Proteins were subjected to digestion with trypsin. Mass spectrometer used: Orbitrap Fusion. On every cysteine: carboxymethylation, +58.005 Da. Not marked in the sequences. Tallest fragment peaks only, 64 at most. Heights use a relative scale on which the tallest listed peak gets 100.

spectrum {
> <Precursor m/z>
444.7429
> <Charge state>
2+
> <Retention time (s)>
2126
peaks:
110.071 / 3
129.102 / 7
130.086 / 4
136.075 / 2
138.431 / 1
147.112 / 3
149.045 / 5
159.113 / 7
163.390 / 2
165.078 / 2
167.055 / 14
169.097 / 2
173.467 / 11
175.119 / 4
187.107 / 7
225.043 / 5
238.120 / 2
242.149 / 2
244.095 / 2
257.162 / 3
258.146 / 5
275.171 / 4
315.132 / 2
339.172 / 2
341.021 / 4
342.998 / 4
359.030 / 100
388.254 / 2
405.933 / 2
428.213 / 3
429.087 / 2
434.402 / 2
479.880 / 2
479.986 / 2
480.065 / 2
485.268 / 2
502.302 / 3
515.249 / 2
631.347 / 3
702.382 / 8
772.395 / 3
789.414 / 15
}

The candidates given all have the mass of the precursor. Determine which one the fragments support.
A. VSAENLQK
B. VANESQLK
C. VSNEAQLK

A fits best. The number of matched b and y ions is 9 for A, 3 for B and 5 for C.

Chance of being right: 99%
Explained peaks: y7 (789.414), y6 (702.382), y1-H2O (129.102), a2 (159.113), b2 (187.107), b3 (258.146), y1-NH3 (130.086), y2 (275.171), y4 (502.302), AENL internal (428.213), y5 (631.347), y1 (147.112), y7-NH3 (772.395), y2-H2O (257.162), b2-H2O (169.097), AEN internal (315.132), y4-NH3 (485.268), y3 (388.254)